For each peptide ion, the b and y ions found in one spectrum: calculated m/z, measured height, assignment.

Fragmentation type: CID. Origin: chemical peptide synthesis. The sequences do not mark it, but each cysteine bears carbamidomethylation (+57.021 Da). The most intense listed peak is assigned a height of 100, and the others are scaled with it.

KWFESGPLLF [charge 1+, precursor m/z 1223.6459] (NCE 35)
489.31 2 y4
546.33 1 y5
591.29 5 b4
633.36 2 y6
678.32 4 b5
735.35 7 b6
762.40 2 y7
909.47 4 y8
945.48 15 b8
1058.57 100 b9
1095.55 5 y9

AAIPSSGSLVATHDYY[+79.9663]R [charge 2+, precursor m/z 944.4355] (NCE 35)
440.25 2 b5
527.28 2 b6
552.73 2 y8++
581.21 5 y3
584.30 2 b7
596.82 1 b13++
652.79 2 y10++
654.33 2 b14++
671.34 2 b8
681.30 3 y11++
696.24 6 y4
724.81 4 y12++
768.33 4 y13++
784.42 2 b9
816.86 100 y14++
833.30 7 y5
857.38 3 b16++
873.40 14 y15++
883.49 8 b10
908.92 7 y16++
1005.38 21 y7
1055.57 2 b12
1104.45 10 y8
1192.63 2 b13
1217.54 5 y9
1304.57 3 y10
1307.66 3 b14
1361.59 3 y11
1448.62 2 y12
1470.72 1 b15
1535.65 1 y13
1632.71 10 y14
1713.75 3 b16

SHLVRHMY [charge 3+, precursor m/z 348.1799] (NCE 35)
182.08 48 y1
219.13 1 b4++
225.10 43 b2
297.18 3 b5++
303.64 2 y4++
313.12 27 y2
338.18 13 b3
353.18 1 y5++
365.71 100 b6++
409.72 68 y6++
431.23 64 b7++
437.25 2 b4
478.25 26 y7++
593.35 5 b5
606.28 2 y4
730.41 11 b6

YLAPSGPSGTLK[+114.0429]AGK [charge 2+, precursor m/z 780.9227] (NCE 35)
275.17 2 y3
277.15 4 b2
348.19 2 b3
486.78 1 y9++
515.29 3 y10++
517.31 3 y4
558.80 2 y11++
589.30 3 b6
607.33 100 y12++
630.39 2 y5
642.85 51 y13++
699.39 2 y14++
731.44 1 y6
788.46 2 y7
972.55 7 y9
1029.57 4 y10
1116.60 2 y11
1213.65 13 y12
1284.69 2 y13
1286.67 3 b12
1357.71 2 b13

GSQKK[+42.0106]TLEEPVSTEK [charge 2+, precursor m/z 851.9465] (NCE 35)
273.12 2 b3
276.16 4 y2
377.20 7 y3
401.21 7 b4
464.24 19 y4
516.27 1 y9++
563.30 2 y5
566.79 1 y10++
570.80 1 b10++
571.32 30 b5
620.33 4 b11++
651.84 2 y11++
660.36 76 y6
663.85 8 b12++
672.37 14 b6
715.89 31 y12++
778.89 2 b14++
779.92 7 y13++
785.45 29 b7
789.40 43 y7
823.44 3 y14++
914.49 29 b8
918.44 46 y8
1031.53 40 y9
1043.54 41 b9
1132.57 100 y10
1140.59 1 b10
1239.66 22 b11
1302.68 68 y11
1326.69 5 b12
1427.74 5 b13
1430.77 6 y12
1556.78 3 b14

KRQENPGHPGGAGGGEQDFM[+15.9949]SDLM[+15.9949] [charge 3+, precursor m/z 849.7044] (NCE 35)
279.14 8 y2
394.16 2 y3
405.71 1 b7++
413.26 1 b3
474.24 70 b8++
481.20 5 y4
522.77 2 b9++
542.30 6 b4
551.28 3 b10++
579.79 3 b11++
615.31 19 b12++
628.23 5 y5
643.82 5 b13++
656.35 17 b5
672.33 4 b14++
700.84 4 b15++
753.40 14 b6
765.36 24 b16++
775.30 43 y6
810.42 10 b7
829.39 21 b17++
886.91 64 b18++
890.33 2 y7
946.38 17 y19++
947.48 16 b8
960.44 37 b19++
1003.40 5 y20++
1018.39 2 y8
1033.96 42 b20++
1044.53 2 b9
1077.47 9 b21++
1134.99 100 b22++
1191.53 99 b23++
1204.45 1 y10
1210.01 5 y23++
1261.47 1 y11
1318.49 3 y12
1600.63 19 y16

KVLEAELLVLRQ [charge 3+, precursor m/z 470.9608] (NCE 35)
147.08 7 y1
258.17 16 y4++
303.18 27 y2
314.71 19 y5++
335.69 2 b6++
341.25 4 b3
392.23 18 b7++
416.26 95 y3
435.77 14 y7++
448.78 44 b8++
498.31 73 b9++
515.33 100 y4
541.33 6 b5
554.85 12 b10++
628.41 25 y5
632.90 53 b11++
670.38 27 b6
741.50 2 y6
783.46 51 b7
896.55 24 b8
995.61 5 b9

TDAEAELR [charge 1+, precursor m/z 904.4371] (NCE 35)
288.12 8 b3
488.20 16 b5
617.24 2 b6
688.36 100 y6
730.33 1 b7

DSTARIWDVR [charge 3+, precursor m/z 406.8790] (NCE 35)
175.12 10 y1
203.07 10 b2
274.19 15 y2
389.21 35 y3
422.74 5 y6++
458.26 25 y7++
508.79 100 y8++
575.29 5 y4

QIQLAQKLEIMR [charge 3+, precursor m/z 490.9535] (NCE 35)
395.24 50 y6++
405.75 12 b7++
419.24 100 y3
459.27 38 y7++
462.29 25 b8++
494.78 12 y8++
548.29 75 y4
551.33 100 y9++
615.36 50 y10++
661.37 25 y5
682.39 25 b6

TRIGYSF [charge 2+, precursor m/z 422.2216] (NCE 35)
166.09 52 y1
253.12 59 y2
258.16 43 b2
339.68 10 b6++
371.24 11 b3
416.18 12 y3
428.26 7 b4
473.20 4 y4
586.29 56 y5
591.32 71 b5
678.36 100 b6

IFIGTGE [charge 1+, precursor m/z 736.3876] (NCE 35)
261.16 9 b2
306.13 5 y3
363.15 18 y4
374.24 7 b3
431.27 10 b4
476.24 100 y5
532.31 24 b5
589.33 22 b6
623.30 7 y6

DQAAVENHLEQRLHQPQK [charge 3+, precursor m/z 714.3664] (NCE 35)
244.09 9 b2
315.13 6 b3
372.22 7 y3
386.17 4 b4
485.24 3 b5
489.74 2 b9++
500.28 2 y4
517.80 11 y8++
554.26 1 b10++
582.32 5 y9++
614.28 4 b6
618.29 2 b11++
637.34 4 y5
638.86 5 y10++
696.34 50 b12++
707.39 11 y11++
728.32 2 b7
750.43 2 y6
752.88 2 b13++
764.41 11 y12++
821.41 6 b14++
828.93 42 y13++
865.38 3 b8
878.47 51 y14++
885.44 18 b15++
906.53 3 y7
913.98 68 y15++
933.96 1 b16++
949.50 100 y16++
978.46 2 b9
997.99 11 b17++
1107.51 3 b10

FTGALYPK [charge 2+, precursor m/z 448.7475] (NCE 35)
244.17 7 y2
249.12 33 b2
377.18 4 b4
407.23 9 y3
490.27 4 b5
520.31 8 y4
591.35 3 y5
648.37 100 y6
653.33 4 b6
749.42 10 y7
750.38 4 b7